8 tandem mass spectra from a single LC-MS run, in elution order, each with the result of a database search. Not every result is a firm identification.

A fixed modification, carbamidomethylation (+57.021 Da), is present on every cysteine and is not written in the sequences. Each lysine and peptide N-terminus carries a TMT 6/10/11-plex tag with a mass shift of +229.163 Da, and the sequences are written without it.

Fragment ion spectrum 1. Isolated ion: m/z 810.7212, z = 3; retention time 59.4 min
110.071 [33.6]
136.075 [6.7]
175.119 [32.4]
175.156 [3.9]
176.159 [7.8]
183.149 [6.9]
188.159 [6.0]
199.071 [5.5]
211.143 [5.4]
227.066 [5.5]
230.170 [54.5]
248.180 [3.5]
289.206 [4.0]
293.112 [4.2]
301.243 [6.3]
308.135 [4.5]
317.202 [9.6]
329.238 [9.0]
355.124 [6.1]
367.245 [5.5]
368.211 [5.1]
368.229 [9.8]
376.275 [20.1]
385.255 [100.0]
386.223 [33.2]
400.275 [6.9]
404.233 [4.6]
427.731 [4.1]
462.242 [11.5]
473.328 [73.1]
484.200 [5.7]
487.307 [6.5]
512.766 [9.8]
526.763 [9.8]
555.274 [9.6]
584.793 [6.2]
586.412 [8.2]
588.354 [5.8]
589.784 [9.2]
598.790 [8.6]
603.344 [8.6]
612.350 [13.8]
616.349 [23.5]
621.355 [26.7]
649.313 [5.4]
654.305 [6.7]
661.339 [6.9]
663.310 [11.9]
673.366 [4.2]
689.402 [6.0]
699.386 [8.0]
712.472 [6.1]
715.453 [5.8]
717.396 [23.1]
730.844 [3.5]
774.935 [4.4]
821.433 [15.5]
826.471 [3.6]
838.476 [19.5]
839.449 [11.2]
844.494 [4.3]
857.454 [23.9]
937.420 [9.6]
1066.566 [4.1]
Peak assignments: 110.071 [immonium H], 136.075 [immonium Y], 230.170 [cleaved tag], 301.243 [a1], 329.238 [b1], 376.275 [y1], 400.275 [b2], 427.731 [b6(2+)], 462.242 [b7-H3PO4(2+)], 473.328 [y2], 487.307 [b3], 526.763 [b8-H3PO4(2+)], 555.274 [b9-H3PO4(2+)], 586.412 [y3], 588.354 [a4], 598.790 [b10-H3PO4(2+)], 616.349 [b4], 663.310 [b11-H3PO4(2+)], 689.402 [a5], 699.386 [b5-H2O], 715.453 [y4], 717.396 [b5], 844.494 [y5]
Top candidate: VASETHS[Phospho]EGSEYEELPK, probability 99%

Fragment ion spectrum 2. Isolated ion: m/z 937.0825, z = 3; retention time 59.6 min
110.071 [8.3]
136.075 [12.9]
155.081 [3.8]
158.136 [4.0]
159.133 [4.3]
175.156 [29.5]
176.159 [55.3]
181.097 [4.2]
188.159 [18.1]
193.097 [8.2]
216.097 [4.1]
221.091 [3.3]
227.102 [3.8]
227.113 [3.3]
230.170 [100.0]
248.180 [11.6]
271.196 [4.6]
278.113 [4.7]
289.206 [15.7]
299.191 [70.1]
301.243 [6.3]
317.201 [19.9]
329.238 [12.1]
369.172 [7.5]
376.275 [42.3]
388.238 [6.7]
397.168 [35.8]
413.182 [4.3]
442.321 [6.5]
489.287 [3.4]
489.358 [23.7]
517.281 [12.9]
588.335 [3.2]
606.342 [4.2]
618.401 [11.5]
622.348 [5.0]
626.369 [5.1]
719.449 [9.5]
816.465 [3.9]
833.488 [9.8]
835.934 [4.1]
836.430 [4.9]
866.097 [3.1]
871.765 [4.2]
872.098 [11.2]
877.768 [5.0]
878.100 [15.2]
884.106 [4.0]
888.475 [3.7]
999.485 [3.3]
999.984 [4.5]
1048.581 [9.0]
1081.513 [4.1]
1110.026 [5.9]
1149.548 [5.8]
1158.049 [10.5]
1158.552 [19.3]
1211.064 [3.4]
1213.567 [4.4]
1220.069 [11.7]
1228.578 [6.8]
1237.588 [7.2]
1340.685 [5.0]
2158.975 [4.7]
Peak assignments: 136.075 [immonium Y], 230.170 [cleaved tag], 369.172 [a1], 376.275 [y1], 397.168 [b1], 489.358 [y2], 618.401 [y3], 719.449 [y4], 816.465 [y5-NH3], 833.488 [y5], 835.934 [y12(2+)], 836.430 [y12(2+) 13C], 999.485 [y15-H3PO4(2+)], 999.984 [y15-H3PO4(2+) 13C], 1048.581 [y7], 1158.049 [y18-H3PO4(2+)], 1158.552 [y18-H3PO4(2+) 13C], 1340.685 [y9]
Top candidate: S[Phospho]PGYES[Phospho]ESSRYESQNTELK, probability 65%; or S[Phospho]PGY[Phospho]ESESSRYESQNTELK, probability 15%; or S[Phospho]PGYESES[Phospho]SRYESQNTELK, probability 5%
Localization is not certain.

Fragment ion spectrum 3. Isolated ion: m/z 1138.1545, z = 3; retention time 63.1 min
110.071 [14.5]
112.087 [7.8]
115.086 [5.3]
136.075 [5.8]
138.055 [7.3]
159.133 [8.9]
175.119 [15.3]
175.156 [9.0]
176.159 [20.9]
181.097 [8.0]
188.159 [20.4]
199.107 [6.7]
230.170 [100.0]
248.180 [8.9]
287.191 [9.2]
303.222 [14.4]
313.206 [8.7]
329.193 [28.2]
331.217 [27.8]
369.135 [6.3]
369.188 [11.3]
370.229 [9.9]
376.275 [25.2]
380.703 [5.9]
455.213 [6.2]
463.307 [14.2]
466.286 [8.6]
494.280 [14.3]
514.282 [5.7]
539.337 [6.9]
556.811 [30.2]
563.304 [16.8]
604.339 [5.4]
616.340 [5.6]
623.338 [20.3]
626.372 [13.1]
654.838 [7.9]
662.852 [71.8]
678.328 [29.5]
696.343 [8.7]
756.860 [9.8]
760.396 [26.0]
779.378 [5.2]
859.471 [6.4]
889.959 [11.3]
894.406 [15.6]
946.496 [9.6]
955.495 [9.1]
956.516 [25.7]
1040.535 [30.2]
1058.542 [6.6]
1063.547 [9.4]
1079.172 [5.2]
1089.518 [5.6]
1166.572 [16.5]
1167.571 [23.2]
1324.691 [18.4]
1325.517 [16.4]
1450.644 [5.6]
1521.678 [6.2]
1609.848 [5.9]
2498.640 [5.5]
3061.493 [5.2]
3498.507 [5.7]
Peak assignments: 110.071 [immonium H], 112.087 [immonium R-NH3], 136.075 [immonium Y], 230.170 [cleaved tag], 303.222 [a1], 331.217 [b1], 369.188 [internal-PDR], 376.275 [y1], 380.703 [y4(2+)], 455.213 [internal-PLED], 463.307 [y2], 466.286 [a2], 494.280 [b2], 556.811 [y7(2+)], 563.304 [b3-H2O], 623.338 [y3], 662.852 [y9(2+)], 678.328 [b4-H2O], 696.343 [b4], 760.396 [y4], 779.378 [b5-H3PO4], 859.471 [y5], 889.959 [y13(2+)], 894.406 [b6-H3PO4], 946.496 [y14(2+)], 956.516 [y6], 1324.691 [y9]
Top candidate: TYSDT[Phospho]DS[Phospho]CSDIPLEDPDRPVHCSK, probability 35%; or TYSDT[Phospho]DSCS[Phospho]DIPLEDPDRPVHCSK, probability 35%; or TYS[Phospho]DTDS[Phospho]CSDIPLEDPDRPVHCSK, probability 15%; or TYS[Phospho]DTDSCS[Phospho]DIPLEDPDRPVHCSK, probability 10%
Localization is not certain.

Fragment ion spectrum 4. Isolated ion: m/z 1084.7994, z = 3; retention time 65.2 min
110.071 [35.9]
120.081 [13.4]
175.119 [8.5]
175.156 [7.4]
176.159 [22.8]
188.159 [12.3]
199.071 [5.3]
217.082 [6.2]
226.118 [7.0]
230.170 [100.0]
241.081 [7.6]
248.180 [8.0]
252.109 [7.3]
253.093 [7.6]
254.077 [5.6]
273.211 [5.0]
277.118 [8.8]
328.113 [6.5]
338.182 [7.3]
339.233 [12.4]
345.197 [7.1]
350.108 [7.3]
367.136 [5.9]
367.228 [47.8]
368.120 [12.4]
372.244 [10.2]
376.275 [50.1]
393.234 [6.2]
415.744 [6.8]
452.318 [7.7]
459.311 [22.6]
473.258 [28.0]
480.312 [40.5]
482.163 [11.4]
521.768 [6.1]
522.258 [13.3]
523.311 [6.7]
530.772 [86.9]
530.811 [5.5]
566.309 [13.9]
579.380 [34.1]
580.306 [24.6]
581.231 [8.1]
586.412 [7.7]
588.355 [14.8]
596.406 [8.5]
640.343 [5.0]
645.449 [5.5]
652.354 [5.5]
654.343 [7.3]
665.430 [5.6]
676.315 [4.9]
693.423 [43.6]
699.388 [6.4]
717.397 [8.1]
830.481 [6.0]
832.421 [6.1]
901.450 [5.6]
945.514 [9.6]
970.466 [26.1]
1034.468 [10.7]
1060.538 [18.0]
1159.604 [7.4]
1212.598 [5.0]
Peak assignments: 110.071 [immonium H], 120.081 [immonium F], 199.071 [internal-ES-H2O], 217.082 [internal-ES], 230.170 [cleaved tag], 252.109 [internal-NH], 253.093 [internal-HD], 277.118 [internal-FE], 339.233 [a1], 367.136 [internal-NHD], 367.228 [b1], 368.120 [internal-HDD], 376.275 [y1], 415.744 [b5(2+)], 452.318 [a2], 459.311 [y2-CH4SO], 473.258 [b6(2+)], 480.312 [b2], 482.163 [internal-NHDD], 521.768 [b7-H2O(2+)], 522.258 [b7-NH3(2+)], 523.311 [y2], 530.772 [b7(2+)], 579.380 [b3], 580.306 [b8(2+)], 588.355 [y3-CH4SO], 652.354 [y3], 665.430 [a4], 693.423 [b4], 717.397 [y4-CH4SO], 830.481 [b5], 832.421 [y5-CH4SO], 945.514 [b6], 1060.538 [b7], 1159.604 [b8]
Top candidate: HIVNHDDVFEESEELS[Phospho]S[Phospho]DEEM[Oxidation]K, probability 55%; or HIVNHDDVFEES[Phospho]EELS[Phospho]SDEEM[Oxidation]K, probability 25%; or HIVNHDDVFEES[Phospho]EELSS[Phospho]DEEM[Oxidation]K, probability 20%
Localization is not certain.

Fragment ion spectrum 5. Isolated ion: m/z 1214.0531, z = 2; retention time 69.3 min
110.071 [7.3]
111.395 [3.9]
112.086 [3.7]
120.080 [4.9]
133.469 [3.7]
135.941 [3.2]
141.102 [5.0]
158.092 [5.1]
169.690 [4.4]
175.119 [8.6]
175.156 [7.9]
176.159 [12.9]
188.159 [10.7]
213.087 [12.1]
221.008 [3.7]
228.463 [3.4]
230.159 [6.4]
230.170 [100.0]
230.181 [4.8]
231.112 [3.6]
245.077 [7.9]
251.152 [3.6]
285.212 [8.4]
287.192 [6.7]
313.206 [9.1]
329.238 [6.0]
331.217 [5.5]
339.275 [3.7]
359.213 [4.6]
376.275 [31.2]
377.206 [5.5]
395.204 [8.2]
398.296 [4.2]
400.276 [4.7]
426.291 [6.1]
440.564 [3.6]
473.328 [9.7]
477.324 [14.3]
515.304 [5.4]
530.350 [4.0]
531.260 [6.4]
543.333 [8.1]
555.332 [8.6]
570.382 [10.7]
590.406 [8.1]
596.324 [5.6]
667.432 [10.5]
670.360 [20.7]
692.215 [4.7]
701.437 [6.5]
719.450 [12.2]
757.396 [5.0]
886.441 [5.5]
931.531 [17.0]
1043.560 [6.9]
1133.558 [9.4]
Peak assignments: 230.170 [cleaved tag], 376.275 [y1], 377.206 [b1], 426.291 [b2-CH4SO], 477.324 [y2], 555.332 [b3-CH4SO], 590.406 [y3], 670.360 [b4-CH4SO], 701.437 [y4-H2O], 719.450 [y4], 931.531 [y6]
Top candidate: M[Oxidation]LEDS[Phospho]ESSYEPDELTK, probability 30%; or M[Oxidation]LEDSESS[Phospho]YEPDELTK, probability 25%; or M[Oxidation]LEDSES[Phospho]SYEPDELTK, probability 20%; or M[Oxidation]LEDSESSY[Phospho]EPDELTK, probability 10%
Localization is not certain.

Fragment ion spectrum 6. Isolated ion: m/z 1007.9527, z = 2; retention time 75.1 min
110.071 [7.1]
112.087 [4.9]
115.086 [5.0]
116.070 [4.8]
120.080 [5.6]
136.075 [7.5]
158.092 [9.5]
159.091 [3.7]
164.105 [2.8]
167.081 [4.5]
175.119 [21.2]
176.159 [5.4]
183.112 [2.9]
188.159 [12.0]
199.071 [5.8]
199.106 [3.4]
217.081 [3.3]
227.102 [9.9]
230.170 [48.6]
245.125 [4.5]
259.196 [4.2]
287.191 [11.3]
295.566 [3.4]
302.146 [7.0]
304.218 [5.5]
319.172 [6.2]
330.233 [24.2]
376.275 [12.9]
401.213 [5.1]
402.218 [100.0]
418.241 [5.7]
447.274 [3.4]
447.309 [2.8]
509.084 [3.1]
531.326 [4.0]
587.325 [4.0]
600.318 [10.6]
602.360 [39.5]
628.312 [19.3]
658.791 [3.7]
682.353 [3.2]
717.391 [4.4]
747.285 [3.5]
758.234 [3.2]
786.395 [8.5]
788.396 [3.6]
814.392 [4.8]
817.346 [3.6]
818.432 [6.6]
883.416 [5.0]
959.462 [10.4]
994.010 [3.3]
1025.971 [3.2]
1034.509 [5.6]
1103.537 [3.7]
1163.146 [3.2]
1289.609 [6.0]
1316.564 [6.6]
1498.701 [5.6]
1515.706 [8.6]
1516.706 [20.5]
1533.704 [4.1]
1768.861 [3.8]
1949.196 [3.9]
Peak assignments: 112.087 [immonium R-NH3], 158.092 [y1-NH3], 159.091 [immonium W], 175.119 [y1], 199.071 [internal-SE-H2O], 199.106 [internal-PE-CO], 217.081 [internal-SE], 227.102 [internal-PE], 230.170 [cleaved tag], 245.125 [y2-NH3], 259.196 [a1], 287.191 [b1], 302.146 [y3-NH3], 319.172 [y3], 401.213 [y4-NH3], 402.218 [b2], 418.241 [y4], 531.326 [y5], 600.318 [a4], 602.360 [y6], 628.312 [b4], 717.391 [y7], 786.395 [a5], 814.392 [b5], 818.432 [y8], 883.416 [b6-H3PO4], 1034.509 [y10], 1103.537 [y11-H3PO4], 1289.609 [y12-H3PO4], 1515.706 [y14-H3PO4]
Top candidate: GDPEWS[Phospho]SETDALVGSR, probability 98%

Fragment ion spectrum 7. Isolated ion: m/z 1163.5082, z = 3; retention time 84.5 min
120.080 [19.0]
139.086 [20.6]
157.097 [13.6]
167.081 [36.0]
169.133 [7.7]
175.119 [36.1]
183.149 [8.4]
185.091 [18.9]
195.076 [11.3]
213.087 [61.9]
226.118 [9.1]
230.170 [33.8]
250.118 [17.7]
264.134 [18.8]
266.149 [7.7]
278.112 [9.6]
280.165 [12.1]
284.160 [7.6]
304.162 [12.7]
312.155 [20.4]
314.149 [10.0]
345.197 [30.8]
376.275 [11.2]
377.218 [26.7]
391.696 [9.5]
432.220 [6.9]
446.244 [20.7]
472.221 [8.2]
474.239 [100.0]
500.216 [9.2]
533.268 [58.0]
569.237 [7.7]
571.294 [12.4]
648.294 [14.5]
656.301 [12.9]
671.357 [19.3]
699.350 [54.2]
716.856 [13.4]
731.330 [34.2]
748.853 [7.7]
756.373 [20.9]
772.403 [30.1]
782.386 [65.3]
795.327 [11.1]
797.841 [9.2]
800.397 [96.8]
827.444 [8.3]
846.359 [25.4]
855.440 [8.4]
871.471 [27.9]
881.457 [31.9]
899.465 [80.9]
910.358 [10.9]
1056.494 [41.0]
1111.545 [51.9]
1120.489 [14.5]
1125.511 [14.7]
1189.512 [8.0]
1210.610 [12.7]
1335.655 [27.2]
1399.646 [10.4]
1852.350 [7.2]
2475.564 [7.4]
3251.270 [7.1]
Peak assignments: 120.080 [immonium F], 157.097 [internal-PS-CO], 167.081 [internal-PS-H2O], 175.119 [y1], 185.091 [internal-PS], 213.087 [internal-PD], 226.118 [internal-PQ], 230.170 [cleaved tag], 266.149 [internal-VPS-H2O], 284.160 [internal-VPS], 304.162 [y2], 312.155 [internal-VPD], 345.197 [b1], 432.220 [y3], 446.244 [a2], 474.239 [b2], 533.268 [y4], 571.294 [b3], 648.294 [y5], 671.357 [a4], 699.350 [b4], 731.330 [y6-CH4SO], 748.853 [y13-H3PO4(2+)], 772.403 [a5], 782.386 [b5-H2O], 795.327 [y6], 797.841 [y13(2+)], 800.397 [b5], 846.359 [y7-CH4SO], 871.471 [a6], 881.457 [b6-H2O], 899.465 [b6], 910.358 [y7], 1056.494 [y9-CH4SO], 1111.545 [b8], 1120.489 [y9], 1189.512 [y10-H3PO4], 1210.610 [b9], 1399.646 [y12-H3PO4]
Top candidate: DEPQTVPDVPSFGES[Phospho]PPLS[Phospho]PIDM[Oxidation]DTQER, probability 75%; or DEPQTVPDVPS[Phospho]FGESPPLS[Phospho]PIDM[Oxidation]DTQER, probability 20%
Localization is not certain.

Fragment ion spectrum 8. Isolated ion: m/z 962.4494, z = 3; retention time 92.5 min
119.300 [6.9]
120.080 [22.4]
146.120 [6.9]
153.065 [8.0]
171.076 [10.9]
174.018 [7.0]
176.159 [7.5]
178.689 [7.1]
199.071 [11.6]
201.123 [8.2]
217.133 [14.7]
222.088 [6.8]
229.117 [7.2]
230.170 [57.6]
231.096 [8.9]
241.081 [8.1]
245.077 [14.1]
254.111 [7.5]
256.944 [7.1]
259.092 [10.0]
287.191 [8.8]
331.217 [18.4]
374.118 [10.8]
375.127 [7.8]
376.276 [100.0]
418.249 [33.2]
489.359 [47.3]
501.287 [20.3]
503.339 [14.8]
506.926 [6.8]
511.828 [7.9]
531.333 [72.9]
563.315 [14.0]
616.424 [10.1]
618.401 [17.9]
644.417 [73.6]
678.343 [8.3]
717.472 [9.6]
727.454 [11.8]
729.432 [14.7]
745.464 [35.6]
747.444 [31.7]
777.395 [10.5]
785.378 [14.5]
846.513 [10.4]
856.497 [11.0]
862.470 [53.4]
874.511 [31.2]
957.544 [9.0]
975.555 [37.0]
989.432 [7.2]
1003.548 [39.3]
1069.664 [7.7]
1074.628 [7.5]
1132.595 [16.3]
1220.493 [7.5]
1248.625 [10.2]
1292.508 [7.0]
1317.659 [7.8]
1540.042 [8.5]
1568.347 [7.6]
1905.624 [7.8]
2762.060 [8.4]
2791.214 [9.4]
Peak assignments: 201.123 [internal-SL], 229.117 [internal-EV], 230.170 [cleaved tag], 231.096 [internal-TE], 241.081 [internal-EE-H2O], 245.077 [internal-ED], 259.092 [internal-EE], 331.217 [b1], 374.118 [internal-EED], 376.276 [y1], 418.249 [b2], 489.359 [y2], 503.339 [a3], 531.333 [b3], 616.424 [a4], 618.401 [y3], 644.417 [b4], 717.472 [a5], 727.454 [b5-H2O], 729.432 [y4-H2O], 745.464 [b5], 747.444 [y4], 846.513 [a6], 856.497 [b6-H2O], 862.470 [y5], 874.511 [b6], 957.544 [y6-H2O], 975.555 [y6], 1003.548 [b7], 1074.628 [y7], 1132.595 [b8]
Top candidate: TSLITEEEDS[Phospho]T[Phospho]SEVLDEELK, probability 40%; or TSLITEEEDS[Phospho]TS[Phospho]EVLDEELK, probability 40%; or TSLITEEEDST[Phospho]S[Phospho]EVLDEELK, probability 20%
Localization is not certain.

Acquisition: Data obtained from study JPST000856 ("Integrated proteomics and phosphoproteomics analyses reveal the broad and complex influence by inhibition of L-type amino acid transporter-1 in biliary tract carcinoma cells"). Organism of origin: Homo sapiens. The sample: strain: KKU-100; material: biliary tract cancer cells; extract: IMAC phosphopeptide enrichment. Enzyme used for proteolysis: trypsin. Acquisition instrument: Q Exactive.